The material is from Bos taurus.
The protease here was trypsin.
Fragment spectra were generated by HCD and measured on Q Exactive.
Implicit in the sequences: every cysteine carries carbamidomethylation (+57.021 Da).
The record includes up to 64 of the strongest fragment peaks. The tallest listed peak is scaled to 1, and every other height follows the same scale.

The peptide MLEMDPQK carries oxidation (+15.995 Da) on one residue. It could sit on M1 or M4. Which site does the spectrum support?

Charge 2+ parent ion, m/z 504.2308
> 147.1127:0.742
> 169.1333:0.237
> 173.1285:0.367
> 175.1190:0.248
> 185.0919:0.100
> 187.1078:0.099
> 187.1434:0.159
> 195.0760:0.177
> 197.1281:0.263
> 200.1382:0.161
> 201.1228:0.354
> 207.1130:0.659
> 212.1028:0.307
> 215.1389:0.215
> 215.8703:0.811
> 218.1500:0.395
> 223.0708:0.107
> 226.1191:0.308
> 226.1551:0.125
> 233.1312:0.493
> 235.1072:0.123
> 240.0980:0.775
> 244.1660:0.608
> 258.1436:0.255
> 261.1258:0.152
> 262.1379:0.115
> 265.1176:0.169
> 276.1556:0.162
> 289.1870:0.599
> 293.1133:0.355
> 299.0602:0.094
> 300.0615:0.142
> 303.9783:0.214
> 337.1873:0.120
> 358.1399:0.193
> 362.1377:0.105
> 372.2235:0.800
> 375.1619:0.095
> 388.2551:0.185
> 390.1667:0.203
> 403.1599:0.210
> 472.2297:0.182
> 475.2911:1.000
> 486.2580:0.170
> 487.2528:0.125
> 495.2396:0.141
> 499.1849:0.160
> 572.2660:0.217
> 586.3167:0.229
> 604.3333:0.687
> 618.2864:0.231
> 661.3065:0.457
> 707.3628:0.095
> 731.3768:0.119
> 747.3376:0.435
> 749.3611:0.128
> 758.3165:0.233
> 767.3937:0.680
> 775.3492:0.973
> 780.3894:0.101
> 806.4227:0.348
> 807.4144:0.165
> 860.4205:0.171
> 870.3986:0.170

For b3 at 390.1667, y5 at 618.2864 and y6 at 747.3376, M1 gives a match and placement on M4 gives none. Assigned site M1: M(ox)LEMDPQK.

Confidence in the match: 99%
Fragment annotation: y1 (147.11), b2-CH4SO (197.13), a2 (233.13), y2-NH3 (258.14), b2 (261.13), y3 (372.22), b3 (390.17), parent-CH4SO²⁺ (472.23), y4 (487.25), y5 (618.29), y6 (747.34), y7 (860.42)